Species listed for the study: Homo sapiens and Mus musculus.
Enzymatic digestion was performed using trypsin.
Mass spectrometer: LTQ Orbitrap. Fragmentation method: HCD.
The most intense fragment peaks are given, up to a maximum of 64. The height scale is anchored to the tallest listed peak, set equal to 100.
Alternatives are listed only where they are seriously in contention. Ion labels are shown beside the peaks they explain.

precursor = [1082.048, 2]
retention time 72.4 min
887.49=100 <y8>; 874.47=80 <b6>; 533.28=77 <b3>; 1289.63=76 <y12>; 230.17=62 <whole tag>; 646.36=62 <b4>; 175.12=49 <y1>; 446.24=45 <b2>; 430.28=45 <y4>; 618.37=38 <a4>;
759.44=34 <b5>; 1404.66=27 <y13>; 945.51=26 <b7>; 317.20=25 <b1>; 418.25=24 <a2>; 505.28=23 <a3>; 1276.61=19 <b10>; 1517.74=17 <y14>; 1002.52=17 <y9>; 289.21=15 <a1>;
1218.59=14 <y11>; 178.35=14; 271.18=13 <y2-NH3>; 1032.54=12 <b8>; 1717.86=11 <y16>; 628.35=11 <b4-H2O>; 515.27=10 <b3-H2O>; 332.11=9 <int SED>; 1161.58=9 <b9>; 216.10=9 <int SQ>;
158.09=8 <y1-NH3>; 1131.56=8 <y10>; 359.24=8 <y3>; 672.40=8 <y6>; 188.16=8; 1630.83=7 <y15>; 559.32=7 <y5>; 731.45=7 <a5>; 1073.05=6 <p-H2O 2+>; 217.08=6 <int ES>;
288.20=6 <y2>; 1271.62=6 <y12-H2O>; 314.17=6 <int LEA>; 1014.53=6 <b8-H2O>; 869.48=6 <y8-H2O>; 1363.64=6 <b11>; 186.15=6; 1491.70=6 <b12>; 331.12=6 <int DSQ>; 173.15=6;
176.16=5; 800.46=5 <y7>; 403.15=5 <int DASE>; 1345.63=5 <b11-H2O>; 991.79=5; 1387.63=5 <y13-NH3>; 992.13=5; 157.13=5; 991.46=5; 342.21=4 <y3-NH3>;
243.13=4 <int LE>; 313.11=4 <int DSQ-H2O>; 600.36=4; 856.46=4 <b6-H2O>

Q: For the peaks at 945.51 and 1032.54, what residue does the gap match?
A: A difference of 87.03 is observed; it matches serine (S), residue mass 87.03.

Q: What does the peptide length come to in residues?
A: It has 18 residues.

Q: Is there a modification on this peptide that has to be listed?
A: Yes, it bears a TMT 6/10/11-plex tag on the N-terminus.

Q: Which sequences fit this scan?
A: {"(tmt)-SESLIDASEDSQLEAAIR": "99%"}

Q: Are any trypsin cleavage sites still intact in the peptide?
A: Zero missed sites.

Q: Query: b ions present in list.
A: b1, b2, b3, b4, b5, b6, b7, b8, b9, b10, b11 and b12.

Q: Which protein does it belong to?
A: UBX domain-containing protein 7 (UBXN7, O94888, Homo sapiens), residues 278 to 295 (other genes whose proteins hold it: 1).